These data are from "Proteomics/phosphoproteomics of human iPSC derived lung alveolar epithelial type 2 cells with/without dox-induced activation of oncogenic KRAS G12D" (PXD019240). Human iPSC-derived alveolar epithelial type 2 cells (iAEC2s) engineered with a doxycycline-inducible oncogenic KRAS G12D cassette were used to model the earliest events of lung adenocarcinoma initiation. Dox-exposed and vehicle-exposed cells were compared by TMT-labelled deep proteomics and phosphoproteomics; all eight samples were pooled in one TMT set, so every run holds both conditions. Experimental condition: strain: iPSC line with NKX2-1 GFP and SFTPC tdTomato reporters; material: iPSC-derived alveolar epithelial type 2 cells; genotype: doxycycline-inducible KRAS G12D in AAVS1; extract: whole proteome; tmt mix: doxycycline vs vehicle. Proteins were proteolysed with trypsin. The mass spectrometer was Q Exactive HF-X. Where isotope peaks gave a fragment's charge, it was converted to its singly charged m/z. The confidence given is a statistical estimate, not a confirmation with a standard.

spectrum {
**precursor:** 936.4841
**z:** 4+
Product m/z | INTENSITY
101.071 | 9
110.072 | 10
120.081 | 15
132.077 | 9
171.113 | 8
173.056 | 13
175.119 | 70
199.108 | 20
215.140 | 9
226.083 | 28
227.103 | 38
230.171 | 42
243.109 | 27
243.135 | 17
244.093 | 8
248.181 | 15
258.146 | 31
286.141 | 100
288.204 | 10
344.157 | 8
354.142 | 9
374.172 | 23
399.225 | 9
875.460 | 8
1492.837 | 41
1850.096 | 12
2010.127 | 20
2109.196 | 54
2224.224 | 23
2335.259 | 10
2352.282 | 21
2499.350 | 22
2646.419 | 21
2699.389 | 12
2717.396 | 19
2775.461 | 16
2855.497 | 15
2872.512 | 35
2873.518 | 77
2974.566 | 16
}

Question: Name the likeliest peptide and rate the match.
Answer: DGLLENQTPEFFQDVC(cam)K(tmt)PK(tmt)YSGTLNLDR
Probability: 98%

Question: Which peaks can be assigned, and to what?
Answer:
- 175.119: y_1
- 875.460: y_8
- 1492.837: y_11
- 1850.096: y_12
- 2010.127: y_13
- 2109.196: y_14
- 2224.224: y_15
- 2352.282: y_16
- 2499.350: y_17
- 2646.419: y_18
- 2775.461: y_19
- 2872.512: y_20
- 173.056: b_2
- 286.141: b_3
- 399.225: b_4
- 2335.259: y_16-NH3
- 2855.497: y_20-NH3
- 258.146: a_3
- 171.113: internal GL
- 199.108: internal TP
- 215.140: internal TL
- 226.083: internal EN-H2O
- 227.103: internal PE
- 243.109: internal NQ
- 243.135: internal LE
- 244.093: internal EN
- 344.157: internal NQT
- 374.172: internal PEF
- 101.071: immonium Q
- 120.081: immonium F
- 230.171: tag ion
- 2873.518: y_20 M+1

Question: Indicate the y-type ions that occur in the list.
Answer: y1, y8, y11, y12, y13, y14, y15, y16, y17, y18, y19 and y20.

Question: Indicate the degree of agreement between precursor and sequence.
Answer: By calculation the m/z is 936.4842, which means an error of -0.1 ppm.